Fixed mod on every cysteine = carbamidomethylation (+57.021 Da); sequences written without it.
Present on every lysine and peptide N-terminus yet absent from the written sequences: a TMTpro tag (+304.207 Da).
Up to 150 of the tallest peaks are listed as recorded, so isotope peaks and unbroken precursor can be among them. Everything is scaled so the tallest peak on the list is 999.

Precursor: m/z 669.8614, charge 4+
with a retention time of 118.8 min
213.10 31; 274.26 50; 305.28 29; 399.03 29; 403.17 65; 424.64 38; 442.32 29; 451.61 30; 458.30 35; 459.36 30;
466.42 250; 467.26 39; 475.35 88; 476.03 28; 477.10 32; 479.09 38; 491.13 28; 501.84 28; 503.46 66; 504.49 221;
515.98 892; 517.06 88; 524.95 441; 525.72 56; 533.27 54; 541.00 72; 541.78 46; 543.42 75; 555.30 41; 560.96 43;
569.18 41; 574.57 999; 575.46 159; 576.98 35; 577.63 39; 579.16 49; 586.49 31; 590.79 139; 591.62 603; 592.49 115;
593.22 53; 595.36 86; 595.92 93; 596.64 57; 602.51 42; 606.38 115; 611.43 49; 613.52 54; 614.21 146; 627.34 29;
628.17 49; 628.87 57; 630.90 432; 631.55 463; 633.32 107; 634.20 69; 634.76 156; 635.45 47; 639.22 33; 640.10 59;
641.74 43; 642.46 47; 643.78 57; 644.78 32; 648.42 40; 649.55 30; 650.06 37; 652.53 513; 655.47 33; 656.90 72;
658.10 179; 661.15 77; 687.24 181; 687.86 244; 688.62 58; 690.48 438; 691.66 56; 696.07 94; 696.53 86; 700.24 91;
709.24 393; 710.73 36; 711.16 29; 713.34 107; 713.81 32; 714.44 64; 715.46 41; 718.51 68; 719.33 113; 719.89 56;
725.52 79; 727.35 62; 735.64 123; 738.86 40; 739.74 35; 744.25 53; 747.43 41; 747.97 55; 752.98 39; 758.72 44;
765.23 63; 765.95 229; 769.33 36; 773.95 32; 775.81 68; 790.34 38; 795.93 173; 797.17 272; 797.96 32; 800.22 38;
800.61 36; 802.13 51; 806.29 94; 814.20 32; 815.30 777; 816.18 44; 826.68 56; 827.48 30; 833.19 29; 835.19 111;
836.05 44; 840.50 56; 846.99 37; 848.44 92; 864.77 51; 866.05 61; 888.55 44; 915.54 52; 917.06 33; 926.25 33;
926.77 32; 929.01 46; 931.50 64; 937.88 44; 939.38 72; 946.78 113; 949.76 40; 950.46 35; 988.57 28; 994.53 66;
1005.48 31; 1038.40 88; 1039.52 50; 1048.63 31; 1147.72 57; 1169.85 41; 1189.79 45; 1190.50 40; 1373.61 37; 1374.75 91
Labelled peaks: 274.26 y(2), 504.49 y(4), 591.62 y(5), 690.48 y(6), 1189.79 y(11), 595.36 y(11) 2+, 652.53 y(12) 2+, 709.24 y(13) 2+, 815.30 y(15) 2+, 606.38 b(3), 719.33 b(4), 848.44 b(5), 475.35 b(6) 2+, 1048.63 b(7), 524.95 b(7) 2+, 1147.72 b(8), 806.29 y(15)-H2O 2+, 735.64 b(11)-H2O 2+, 592.49 y(5) 13C, 691.66 y(6) 13C
Possible peptides:
* SDVLETVVLINPSDEAVSTEVR (99%)
Precursor error: -0.9 ppm
Taxon: Mus musculus
Observed mass: 2675.416 Da
Residues whose order the peaks leave open: S1-V3, P12-A16, T19-E20, V21-R22

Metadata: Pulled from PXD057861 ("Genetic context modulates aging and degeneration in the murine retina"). The specimen is from Mus musculus. The sample: material: retina; mixed conditions: nine mouse strains at 4, 12 and 18 months, both sexes, plus pooled carrier channel. The proteins were cleaved with trypsin. Instrument: Orbitrap Eclipse (fragmentation by CID). Fragment tolerance: 0.5 m/z.